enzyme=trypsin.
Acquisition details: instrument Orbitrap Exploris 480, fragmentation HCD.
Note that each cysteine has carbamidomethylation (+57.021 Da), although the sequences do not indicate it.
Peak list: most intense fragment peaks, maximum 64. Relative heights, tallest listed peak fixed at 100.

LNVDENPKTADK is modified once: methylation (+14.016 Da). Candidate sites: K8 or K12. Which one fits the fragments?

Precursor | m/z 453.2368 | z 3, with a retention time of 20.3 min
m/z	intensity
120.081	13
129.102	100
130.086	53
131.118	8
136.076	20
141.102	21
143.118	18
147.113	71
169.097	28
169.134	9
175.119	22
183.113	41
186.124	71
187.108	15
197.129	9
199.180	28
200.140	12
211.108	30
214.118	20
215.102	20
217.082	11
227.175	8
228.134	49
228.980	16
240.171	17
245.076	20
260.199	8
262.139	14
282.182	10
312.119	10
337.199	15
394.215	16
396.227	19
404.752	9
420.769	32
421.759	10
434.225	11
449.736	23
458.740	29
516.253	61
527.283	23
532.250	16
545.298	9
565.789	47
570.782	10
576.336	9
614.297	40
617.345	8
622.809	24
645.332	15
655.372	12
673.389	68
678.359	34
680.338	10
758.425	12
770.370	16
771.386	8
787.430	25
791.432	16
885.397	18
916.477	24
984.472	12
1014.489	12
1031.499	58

Checked against y(1) at 147.113, y(2) at 262.139 and y(4) at 434.225: K8 fits, no fit for K12. The position is K8, as in LNVDENPK(me)TADK.

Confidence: 0.90
Ions assigned: 129.10 -> y(1)-H2O, 130.09 -> y(1)-NH3, 147.11 -> y(1), 186.12 -> internal-NV-CO, 187.11 -> internal-VD-CO, 200.14 -> a(2), 211.11 -> b(2)-NH3, 214.12 -> internal-NV, 215.10 -> internal-VD, 217.08 -> internal-DE-CO, 228.13 -> b(2), 240.17 -> internal-PK(me), 245.08 -> internal-DE, 262.14 -> y(2), 337.20 -> y(6)^2, 394.22 -> y(7)^2, 434.23 -> y(4), 449.74 -> y(8)-H2O^2, 458.74 -> y(8)^2, 516.25 -> y(9)^2, 527.28 -> internal-PK(me)TAD, 565.79 -> y(10)^2, 576.34 -> y(5), 614.30 -> y(11)-NH3^2, 622.81 -> y(11)^2, 655.37 -> y(6)-H2O, 673.39 -> y(6), 787.43 -> y(7), 916.48 -> y(8), 1031.50 -> y(9)